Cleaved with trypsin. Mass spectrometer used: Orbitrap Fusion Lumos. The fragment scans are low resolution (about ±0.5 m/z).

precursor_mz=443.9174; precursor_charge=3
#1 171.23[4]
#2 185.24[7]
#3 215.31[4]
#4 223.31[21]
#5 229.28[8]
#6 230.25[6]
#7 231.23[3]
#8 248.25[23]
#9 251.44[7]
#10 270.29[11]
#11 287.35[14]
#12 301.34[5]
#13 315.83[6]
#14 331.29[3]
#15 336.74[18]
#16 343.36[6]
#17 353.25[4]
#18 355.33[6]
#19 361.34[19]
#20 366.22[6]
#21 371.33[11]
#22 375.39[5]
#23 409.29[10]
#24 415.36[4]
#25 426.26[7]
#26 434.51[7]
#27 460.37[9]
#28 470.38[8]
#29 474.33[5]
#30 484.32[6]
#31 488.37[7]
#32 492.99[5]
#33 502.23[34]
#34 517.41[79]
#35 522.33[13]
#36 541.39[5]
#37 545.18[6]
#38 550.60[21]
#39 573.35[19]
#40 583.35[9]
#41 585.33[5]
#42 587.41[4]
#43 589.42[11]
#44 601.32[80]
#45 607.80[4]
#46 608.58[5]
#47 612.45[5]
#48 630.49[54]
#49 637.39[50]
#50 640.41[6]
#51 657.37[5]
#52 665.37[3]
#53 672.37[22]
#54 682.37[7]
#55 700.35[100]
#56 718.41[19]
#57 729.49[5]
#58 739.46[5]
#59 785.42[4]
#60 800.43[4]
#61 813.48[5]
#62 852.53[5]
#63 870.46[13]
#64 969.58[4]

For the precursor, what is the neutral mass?
1328.730 Da = 3 × (m/z − 1.00728).

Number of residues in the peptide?
It has 12 residues.

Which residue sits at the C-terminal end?
Lysine, K.

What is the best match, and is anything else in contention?
DDDRVVIGVITK
Match probability: 0.99

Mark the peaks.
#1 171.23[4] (unknown)
#2 185.24[7] (unknown)
#3 215.31[4] (unknown)
#4 223.31[21] (unknown)
#5 229.28[8] (unknown)
#6 230.25[6] (unknown)
#7 231.23[3] (unknown)
#8 248.25[23] (y2+)
#9 251.44[7] (unknown)
#10 270.29[11] (unknown)
#11 287.35[14] (unknown)
#12 301.34[5] (unknown)
#13 315.83[6] (y6++)
#14 331.29[3] (unknown)
#15 336.74[18] (unknown)
#16 343.36[6] (y3-H2O+)
#17 353.25[4] (unknown)
#18 355.33[6] (unknown)
#19 361.34[19] (y3+)
#20 366.22[6] (unknown)
#21 371.33[11] (unknown)
#22 375.39[5] (unknown)
#23 409.29[10] (unknown)
#24 415.36[4] (unknown)
#25 426.26[7] (unknown)
#26 434.51[7] (unknown)
#27 460.37[9] (y4+)
#28 470.38[8] (unknown)
#29 474.33[5] (unknown)
#30 484.32[6] (unknown)
#31 488.37[7] (unknown)
#32 492.99[5] (y9++)
#33 502.23[34] (b4+)
#34 517.41[79] (y5+)
#35 522.33[13] (unknown)
#36 541.39[5] (unknown)
#37 545.18[6] (unknown)
#38 550.60[21] (y10++)
#39 573.35[19] (a5+)
#40 583.35[9] (b11-H2O++ or b5-H2O+)
#41 585.33[5] (unknown)
#42 587.41[4] (unknown)
#43 589.42[11] (unknown)
#44 601.32[80] (b5+)
#45 607.80[4] (unknown)
#46 608.58[5] (unknown)
#47 612.45[5] (y6-H2O+)
#48 630.49[54] (y6+)
#49 637.39[50] (unknown)
#50 640.41[6] (unknown)
#51 657.37[5] (unknown)
#52 665.37[3] (unknown)
#53 672.37[22] (unknown)
#54 682.37[7] (b6-H2O+)
#55 700.35[100] (b6+)
#56 718.41[19] (unknown)
#57 729.49[5] (y7+)
#58 739.46[5] (unknown)
#59 785.42[4] (unknown)
#60 800.43[4] (unknown)
#61 813.48[5] (b7+)
#62 852.53[5] (unknown)
#63 870.46[13] (b8+)
#64 969.58[4] (b9+)

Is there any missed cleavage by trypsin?
Missed sites: 1, after R4.

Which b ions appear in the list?
b4, b5, b6, b7, b8 and b9.